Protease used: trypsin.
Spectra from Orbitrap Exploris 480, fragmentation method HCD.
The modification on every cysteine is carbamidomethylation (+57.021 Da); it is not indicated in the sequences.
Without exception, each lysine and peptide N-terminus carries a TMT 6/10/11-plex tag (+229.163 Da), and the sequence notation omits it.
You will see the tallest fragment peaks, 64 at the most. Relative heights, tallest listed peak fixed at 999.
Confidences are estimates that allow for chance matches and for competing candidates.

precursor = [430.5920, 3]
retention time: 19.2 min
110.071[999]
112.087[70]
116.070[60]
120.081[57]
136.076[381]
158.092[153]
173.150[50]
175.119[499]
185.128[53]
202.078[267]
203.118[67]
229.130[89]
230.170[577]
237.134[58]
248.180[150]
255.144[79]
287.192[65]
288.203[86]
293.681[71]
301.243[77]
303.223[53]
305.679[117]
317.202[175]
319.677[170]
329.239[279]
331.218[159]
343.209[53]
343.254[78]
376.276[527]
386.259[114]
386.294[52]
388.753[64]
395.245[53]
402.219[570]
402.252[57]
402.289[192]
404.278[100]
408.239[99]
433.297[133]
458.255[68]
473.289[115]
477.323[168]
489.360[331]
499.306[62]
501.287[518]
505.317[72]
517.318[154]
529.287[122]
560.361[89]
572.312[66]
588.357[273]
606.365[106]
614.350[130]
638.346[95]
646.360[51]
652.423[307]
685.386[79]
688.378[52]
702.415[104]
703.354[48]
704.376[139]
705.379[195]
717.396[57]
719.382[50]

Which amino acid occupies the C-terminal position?
Lysine, K.

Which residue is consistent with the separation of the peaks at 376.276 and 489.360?
Difference 113.084, in line with leucine or isoleucine (L/I) (residue mass 113.084).

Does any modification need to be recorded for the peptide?
No reportable modification.

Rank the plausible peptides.
GDVHYIK [0.98]

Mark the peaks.
110.071 = imm. H | 136.076 = imm. Y | 230.170 = whole tag | 287.192 = b1 | 319.677 = b4++ | 376.276 = y1 | 395.245 = y4++ | 402.219 = b2 | 473.289 = a3 | 489.360 = y2 | 501.287 = b3 | 638.346 = b4 | 652.423 = y3